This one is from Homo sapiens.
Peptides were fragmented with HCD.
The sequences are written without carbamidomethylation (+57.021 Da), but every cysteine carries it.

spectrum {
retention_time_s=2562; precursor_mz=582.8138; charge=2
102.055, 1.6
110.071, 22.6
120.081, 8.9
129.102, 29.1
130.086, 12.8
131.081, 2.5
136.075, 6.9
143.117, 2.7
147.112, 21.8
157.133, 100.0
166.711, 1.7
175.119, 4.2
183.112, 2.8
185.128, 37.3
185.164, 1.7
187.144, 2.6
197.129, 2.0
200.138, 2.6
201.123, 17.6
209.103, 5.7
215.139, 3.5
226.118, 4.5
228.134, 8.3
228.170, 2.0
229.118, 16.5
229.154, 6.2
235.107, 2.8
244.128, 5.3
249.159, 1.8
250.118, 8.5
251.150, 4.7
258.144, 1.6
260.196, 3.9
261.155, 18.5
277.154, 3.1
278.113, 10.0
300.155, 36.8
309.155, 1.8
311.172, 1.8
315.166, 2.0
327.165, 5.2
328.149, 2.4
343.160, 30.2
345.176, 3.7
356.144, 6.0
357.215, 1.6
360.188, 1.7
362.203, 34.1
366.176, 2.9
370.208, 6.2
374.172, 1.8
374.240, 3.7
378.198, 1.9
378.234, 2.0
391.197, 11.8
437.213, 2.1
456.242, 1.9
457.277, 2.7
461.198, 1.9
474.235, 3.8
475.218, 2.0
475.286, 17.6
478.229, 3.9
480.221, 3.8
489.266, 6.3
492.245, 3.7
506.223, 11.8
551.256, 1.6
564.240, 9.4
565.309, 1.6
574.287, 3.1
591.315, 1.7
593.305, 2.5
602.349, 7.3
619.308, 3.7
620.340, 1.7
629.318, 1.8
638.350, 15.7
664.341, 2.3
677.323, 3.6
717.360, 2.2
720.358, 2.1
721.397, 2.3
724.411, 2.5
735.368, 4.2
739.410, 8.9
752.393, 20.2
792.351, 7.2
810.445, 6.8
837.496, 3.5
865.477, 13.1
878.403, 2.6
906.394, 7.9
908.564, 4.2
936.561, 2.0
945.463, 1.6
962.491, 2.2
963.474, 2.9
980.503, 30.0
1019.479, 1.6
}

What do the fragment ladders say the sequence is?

The neutral mass of the precursor (m/z 582.8138, 2+) is 1163.613 Da.

Series: y; read from: C-terminus; start: water plus a proton (19.018):
y1 147.112: +128.094 = K
y2 261.155: +114.043 = N
y3 362.203: +101.048 = T
y4 475.286: +113.083 = L/I
y5 638.350: +163.064 = Y
y6 752.393: +114.043 = N
y7 865.477: +113.084 = L/I
y8 980.503: +115.026 = D
Between the last y ion and the whole peptide (MH+): 184.12 = a gap that fits A + L/I (order open)

b ladder, starting at 1.007 for a proton, read from the N-terminus:
b2 185.128: +184.121 = a gap that fits A + L/I (order open)
b3 300.155: +115.027 = D

So far the sequence reads [gap 184.121]DLNYLTNK, with masses in place of the unread parts. Each L may be isoleucine.

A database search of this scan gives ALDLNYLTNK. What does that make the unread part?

The gap of 184.121 is AL, calculated 184.121.
Total: 1163.619 Da calculated, 1163.613 Da from the precursor.

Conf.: 99%
Peak annotations: 157.133 = a2 | 185.128 = b2 | 300.155 = b3 | 362.203 = y3 | 343.160 = int DLN | 980.503 = y8 | 129.102 = y1-H2O | 147.112 = y1 | 752.393 = y6 | 261.155 = y2 | 475.286 = y4 | 201.123 = int LD-CO | 229.118 = int LD | 638.350 = y5 | 865.477 = y7 | 130.086 = y1-NH3 | 391.197 = int LNY | 506.223 = int DLNY | 278.113 = int NY | 250.118 = int NY-CO | 228.134 = int LN | 136.075 = Imm-Y | 244.128 = y2-NH3 | 735.368 = y6-NH3 | 492.245 = int NYLT | 345.176 = y3-NH3 | 215.139 = int LT | 277.154 = int YL | 963.474 = y8-NH3 | 457.277 = y4-H2O | 187.144 = int LT-CO | 200.138 = int LN-CO | 962.491 = y8-H2O | 197.129 = int LT-H2O | 456.242 = int LDLN | 378.198 = int YLT | 249.159 = int YL-CO | 360.188 = int YLT-H2O | 620.340 = y5-H2O